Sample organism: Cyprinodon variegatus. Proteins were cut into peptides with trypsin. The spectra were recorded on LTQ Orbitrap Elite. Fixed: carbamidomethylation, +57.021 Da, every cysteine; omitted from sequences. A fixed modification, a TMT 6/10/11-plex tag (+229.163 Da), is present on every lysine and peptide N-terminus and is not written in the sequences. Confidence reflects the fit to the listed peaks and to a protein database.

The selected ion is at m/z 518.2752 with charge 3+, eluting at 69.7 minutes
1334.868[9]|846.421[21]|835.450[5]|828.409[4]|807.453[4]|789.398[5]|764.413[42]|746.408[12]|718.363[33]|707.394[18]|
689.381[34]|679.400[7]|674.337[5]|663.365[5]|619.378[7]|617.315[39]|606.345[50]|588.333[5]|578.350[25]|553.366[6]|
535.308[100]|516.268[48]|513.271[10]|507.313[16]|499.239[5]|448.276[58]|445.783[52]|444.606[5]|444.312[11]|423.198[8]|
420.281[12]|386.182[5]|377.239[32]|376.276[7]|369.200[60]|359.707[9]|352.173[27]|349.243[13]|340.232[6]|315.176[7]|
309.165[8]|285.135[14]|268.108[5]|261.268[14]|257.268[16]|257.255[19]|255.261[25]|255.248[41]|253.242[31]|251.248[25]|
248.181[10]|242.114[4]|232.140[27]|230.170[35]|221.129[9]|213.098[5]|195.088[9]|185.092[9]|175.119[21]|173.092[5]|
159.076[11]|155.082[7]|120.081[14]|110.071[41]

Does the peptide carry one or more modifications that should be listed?
No, none to report.

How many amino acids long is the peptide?
13 residues.

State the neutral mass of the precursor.
1551.804 Da; that is (m/z − 1.00728) times 3.

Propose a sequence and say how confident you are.
#1 FASATGATTFHGR [99%]

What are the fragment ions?
y1 at 175.119, y2 at 232.140, y3 at 369.200, y4 at 516.268, y5 at 617.315, y5^2+ at 309.165, y6 at 718.363, y7 at 789.398, y8 at 846.421, b1 at 377.239, b2 at 448.276, b3 at 535.308, b4 at 606.345, b5 at 707.394, b6 at 764.413, b7 at 835.450, y3-17 at 352.173, y4-17 at 499.239, y8-18 at 828.409, b4-18 at 588.333, b5-18 at 689.381, b6-18 at 746.408, a1 at 349.243, a2 at 420.281, a3 at 507.313, a4 at 578.350, a5 at 679.400, a7 at 807.453, AT-18 internal at 155.082, AS internal at 159.076, AT internal at 173.092, HG internal at 195.088, FH internal at 285.135, TFH internal at 386.182, imm H at 110.071, imm F at 120.081, cleaved tag at 230.170